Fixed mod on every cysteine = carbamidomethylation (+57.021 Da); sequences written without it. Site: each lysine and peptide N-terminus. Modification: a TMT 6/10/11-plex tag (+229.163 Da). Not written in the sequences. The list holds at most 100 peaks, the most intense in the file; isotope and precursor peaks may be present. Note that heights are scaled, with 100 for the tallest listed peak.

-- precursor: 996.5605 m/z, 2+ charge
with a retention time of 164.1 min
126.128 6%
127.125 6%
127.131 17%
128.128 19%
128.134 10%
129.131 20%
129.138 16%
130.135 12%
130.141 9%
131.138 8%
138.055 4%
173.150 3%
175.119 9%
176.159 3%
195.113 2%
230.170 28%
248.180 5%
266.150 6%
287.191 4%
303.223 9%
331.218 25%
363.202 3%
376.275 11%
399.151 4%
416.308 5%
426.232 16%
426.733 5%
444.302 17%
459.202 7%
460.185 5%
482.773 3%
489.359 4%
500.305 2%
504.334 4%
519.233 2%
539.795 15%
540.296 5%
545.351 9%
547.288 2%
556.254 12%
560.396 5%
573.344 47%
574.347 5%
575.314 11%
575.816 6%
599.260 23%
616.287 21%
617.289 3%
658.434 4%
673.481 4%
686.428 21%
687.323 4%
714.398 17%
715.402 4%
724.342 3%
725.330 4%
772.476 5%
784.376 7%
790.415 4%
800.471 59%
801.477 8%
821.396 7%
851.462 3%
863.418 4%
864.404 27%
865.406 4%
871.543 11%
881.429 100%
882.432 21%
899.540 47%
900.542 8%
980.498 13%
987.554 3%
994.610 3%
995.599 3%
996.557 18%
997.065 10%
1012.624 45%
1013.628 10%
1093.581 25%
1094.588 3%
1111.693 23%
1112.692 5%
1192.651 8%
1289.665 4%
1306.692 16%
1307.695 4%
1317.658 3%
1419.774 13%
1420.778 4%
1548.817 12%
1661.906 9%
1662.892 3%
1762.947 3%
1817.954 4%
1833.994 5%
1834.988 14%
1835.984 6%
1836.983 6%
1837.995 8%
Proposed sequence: TLELNVLVPPAPPSCR (99%)
PTMs: only the fixed ones
Calculated mass: 1991.1077 Da
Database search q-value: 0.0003
Measured neutral mass: 1991.106 Da
Order taken from the database: P13-C15
What each peak is:
175.119 y1
519.233 y4
616.287 y5
687.323 y6
784.376 y7
881.429 y8
980.498 y9
1093.581 y10
1192.651 y11
1306.692 y12
1419.774 y13
1548.817 y14
1661.906 y15
331.218 b1
444.302 b2
573.344 b3
686.428 b4
800.471 b5
899.540 b6
1012.624 b7
1111.693 b8
599.260 y5-NH3
863.418 y8-H2O
864.404 y8-NH3
1289.665 y12-NH3
994.610 b7-H2O
303.223 a1
416.308 a2
545.351 a3
658.434 a4
772.476 a5
871.543 a6
987.554 precursor-H2O++
996.557 precursor++
195.113 int(PP)
266.150 int(PPA)
363.202 int(PPAP)
547.288 int(PPAPPS)
230.170 intact tag
126.128 reporter ion
127.125 reporter ion
127.131 reporter ion
128.128 reporter ion
128.134 reporter ion
129.131 reporter ion
129.138 reporter ion
130.135 reporter ion
130.141 reporter ion
131.138 reporter ion
574.347 b3 iso1
617.289 y5 iso1
801.477 b5 iso1
865.406 y8-NH3 iso1
882.432 y8 iso1
900.542 b6 iso1
997.065 precursor++ iso1
1013.628 b7 iso1
1094.588 y10 iso1
1112.692 b8 iso1
1307.695 y12 iso1
1420.778 y13 iso1
Looks chimeric with: QAAVDHINAVIPEGDPENTLLALK/3 at m/z 996.23, with y1 376.275, y2 489.359, b3 500.305, y3 560.396, y4 673.481, b5 714.398, b6 851.462

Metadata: Taxonomy: Homo sapiens. Experimental condition: material: lung tissue; clinical group: never-smoker lung adenocarcinoma without EGFR or ALK alteration; extract: tryptic peptides, high-pH reversed-phase fraction, global proteome; fraction: 14. Enzyme used for proteolysis: trypsin. The instrument was Q Exactive, and the fragmentation method was HCD.